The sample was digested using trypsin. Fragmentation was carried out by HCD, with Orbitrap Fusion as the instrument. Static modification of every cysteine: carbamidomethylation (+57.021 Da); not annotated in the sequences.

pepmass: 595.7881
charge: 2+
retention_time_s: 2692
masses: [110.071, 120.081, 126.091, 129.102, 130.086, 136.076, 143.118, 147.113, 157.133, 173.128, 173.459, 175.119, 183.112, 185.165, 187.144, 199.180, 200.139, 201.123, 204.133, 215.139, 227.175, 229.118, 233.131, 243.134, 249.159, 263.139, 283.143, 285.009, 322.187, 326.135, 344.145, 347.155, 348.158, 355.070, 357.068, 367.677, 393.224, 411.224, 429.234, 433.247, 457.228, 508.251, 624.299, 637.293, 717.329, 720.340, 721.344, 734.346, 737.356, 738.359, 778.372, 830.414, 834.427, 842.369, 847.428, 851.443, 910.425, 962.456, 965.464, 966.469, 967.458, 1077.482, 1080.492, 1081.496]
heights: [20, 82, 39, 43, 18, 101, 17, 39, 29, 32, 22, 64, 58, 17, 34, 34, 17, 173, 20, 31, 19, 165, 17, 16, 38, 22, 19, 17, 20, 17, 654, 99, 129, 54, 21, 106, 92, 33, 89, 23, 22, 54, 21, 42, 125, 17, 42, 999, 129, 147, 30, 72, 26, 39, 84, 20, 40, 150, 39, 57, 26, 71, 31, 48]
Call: LDDLPEDAFR
Estimated probability: 99%
Precursor mass error: +0.1 ppm
Cleavages seen: 9 of 9
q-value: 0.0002
Measured neutral mass: 1189.562 Da
Order not shown by the fragments: none
Identified fragments: immonium F (120.081); y1 (175.119); a2 (201.123); b2 (229.118); y2 (322.187); b3-H2O (326.135); b3 (344.145); y6++ (367.677); y3 (393.224); a4 (429.234); b4 (457.228); y4 (508.251); y5 (637.293); y6 (734.346); y7 (847.428); y8 (962.456); y9 (1077.482)